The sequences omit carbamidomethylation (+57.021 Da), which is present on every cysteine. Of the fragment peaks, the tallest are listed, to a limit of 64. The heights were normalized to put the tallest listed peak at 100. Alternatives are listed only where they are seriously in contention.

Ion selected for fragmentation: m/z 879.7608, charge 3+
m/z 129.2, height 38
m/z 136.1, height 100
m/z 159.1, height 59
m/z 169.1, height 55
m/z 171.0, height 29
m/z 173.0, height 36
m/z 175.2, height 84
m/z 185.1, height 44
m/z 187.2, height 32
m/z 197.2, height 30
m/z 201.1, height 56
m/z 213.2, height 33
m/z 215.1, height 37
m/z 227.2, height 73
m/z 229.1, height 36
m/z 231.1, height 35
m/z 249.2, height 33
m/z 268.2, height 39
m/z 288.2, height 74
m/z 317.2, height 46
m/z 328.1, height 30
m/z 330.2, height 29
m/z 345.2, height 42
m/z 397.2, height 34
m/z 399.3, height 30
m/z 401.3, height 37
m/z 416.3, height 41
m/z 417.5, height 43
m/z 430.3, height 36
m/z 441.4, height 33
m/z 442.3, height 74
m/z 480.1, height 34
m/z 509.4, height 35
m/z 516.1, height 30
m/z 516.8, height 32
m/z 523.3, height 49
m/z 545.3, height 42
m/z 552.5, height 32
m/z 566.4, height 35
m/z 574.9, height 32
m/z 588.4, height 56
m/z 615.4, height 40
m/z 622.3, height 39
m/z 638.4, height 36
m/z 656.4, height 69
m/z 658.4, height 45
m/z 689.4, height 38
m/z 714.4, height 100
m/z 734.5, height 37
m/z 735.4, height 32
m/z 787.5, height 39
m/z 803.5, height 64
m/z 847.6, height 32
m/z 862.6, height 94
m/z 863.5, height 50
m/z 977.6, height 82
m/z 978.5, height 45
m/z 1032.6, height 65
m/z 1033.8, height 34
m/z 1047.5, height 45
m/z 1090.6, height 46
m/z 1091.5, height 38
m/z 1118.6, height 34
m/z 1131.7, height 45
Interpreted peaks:
136.1,Imm-Y
862.6,y8
175.2,y1
977.6,y9
288.2,y2
863.5,y8 isotope
523.3,b4
1090.6,y10
978.5,y9 isotope
658.4,y6
345.2,y3
545.3,y5
416.3,y4
622.3,b5
689.4,y13++
1091.5,y10 isotope
231.1,b2
Best candidate: TEYEVGNPASVLDGDIDGFLEAGIR (99%)
Elemental formula: C115H177N29O42
Theoretical neutral mass: 2636.2606 Da
Share of listed intensity explained: 32%
Cleavages seen: 13 of 24
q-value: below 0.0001
Source protein: Peptide chain release factor 2 (prfB, A0QU58)
Organism: Mycolicibacterium smegmatis
Residues the ladder does not order: T1-E2, Y3-E4, G6-L12, D13-D15, G18-F19

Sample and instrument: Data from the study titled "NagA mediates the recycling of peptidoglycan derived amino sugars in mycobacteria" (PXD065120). Sample organism: Mycolicibacterium smegmatis. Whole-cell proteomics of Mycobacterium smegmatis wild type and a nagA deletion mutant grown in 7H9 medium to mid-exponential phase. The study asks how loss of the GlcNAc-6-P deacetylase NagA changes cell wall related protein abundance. Conditions of this sample: material: whole cells; medium: Middlebrook 7H9; time: mid-exponential phase (OD600 0.8); genotype: wild type. The sample was digested using trypsin. The mass spectrometer used for acquisition was Orbitrap Fusion. The fragment scans are low resolution (about ±0.5 m/z).